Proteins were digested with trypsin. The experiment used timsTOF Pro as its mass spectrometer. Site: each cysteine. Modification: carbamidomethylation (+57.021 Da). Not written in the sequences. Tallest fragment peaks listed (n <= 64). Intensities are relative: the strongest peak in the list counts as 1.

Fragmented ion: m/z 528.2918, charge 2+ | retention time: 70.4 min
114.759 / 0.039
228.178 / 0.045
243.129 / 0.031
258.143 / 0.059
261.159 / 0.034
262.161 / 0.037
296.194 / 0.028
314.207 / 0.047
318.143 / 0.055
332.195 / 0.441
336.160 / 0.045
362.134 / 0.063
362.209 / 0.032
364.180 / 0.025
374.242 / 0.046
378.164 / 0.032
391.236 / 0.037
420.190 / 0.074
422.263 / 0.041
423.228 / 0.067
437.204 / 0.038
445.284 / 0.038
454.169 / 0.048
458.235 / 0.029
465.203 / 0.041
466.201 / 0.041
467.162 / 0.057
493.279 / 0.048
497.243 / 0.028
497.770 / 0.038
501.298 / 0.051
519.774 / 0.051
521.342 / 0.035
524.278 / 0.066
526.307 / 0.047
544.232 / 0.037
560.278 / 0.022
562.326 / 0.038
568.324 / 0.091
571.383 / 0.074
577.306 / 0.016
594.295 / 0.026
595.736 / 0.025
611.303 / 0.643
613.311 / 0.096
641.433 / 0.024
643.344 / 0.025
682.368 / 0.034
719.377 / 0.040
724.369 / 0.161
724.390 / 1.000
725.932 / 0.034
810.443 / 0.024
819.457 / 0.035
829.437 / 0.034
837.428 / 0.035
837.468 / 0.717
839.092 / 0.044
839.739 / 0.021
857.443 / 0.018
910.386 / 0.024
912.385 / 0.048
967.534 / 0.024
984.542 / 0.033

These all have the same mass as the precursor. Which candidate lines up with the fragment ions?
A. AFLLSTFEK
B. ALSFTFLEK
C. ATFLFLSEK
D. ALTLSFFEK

A
How many b and y ions match? 8 for A, 1 for B, 1 for C and 2 for D.

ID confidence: 0.99
Peak annotations: 258.14 -> y2-H2O; 261.16 -> FL internal; 314.21 -> LLS internal; 332.20 -> b3; 374.24 -> FLL internal; 378.16 -> TFE internal; 423.23 -> y3; 445.28 -> b4; 519.77 -> precursor-NH3++; 524.28 -> y4; 611.30 -> y5; 724.39 -> y6; 819.46 -> y7-H2O; 837.47 -> y7; 984.54 -> y8